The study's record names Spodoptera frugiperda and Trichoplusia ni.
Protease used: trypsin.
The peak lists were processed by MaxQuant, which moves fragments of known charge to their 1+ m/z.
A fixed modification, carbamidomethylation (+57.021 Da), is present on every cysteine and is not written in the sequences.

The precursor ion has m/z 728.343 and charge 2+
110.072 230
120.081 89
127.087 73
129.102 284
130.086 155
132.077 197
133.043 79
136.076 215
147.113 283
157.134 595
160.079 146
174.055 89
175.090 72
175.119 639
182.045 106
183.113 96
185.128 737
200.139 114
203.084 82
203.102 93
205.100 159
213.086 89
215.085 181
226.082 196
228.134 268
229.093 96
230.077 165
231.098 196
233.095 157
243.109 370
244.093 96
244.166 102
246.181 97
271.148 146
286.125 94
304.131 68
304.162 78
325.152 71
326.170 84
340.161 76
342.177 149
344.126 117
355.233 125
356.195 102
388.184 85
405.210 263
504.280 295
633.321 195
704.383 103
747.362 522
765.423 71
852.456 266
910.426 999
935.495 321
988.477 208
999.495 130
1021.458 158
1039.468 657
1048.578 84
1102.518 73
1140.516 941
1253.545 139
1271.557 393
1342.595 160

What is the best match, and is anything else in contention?
LAMTEYNEVTER
Probability: 99%

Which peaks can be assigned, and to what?
136.08 Imm-Y | 157.13 a2 | 175.09 int. AM-CO | 175.12 y1 | 185.13 b2 | 203.08 int. AM | 203.10 int. TE-CO | 205.10 int. MT-CO | 213.09 int. TE-H2O | 215.09 int. MT-H2O | 226.08 int. NE-H2O | 231.10 int. TE | 233.10 int. MT | 244.09 int. NE | 304.13 int. AMT | 304.16 y2 | 388.18 y3-NH3 | 405.21 y3 | 504.28 y4 | 633.32 y5 | 747.36 y6 | 910.43 y7 | 1021.46 y8-H2O | 1039.47 y8 | 1140.52 y9 | 1253.55 y10-H2O | 1271.56 y10 | 1342.60 y11

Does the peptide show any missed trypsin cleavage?
Zero.

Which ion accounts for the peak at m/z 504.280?
You are looking at y4 at m/z 504.280, which corresponds to the last 4 residues (VTER), charge 1+.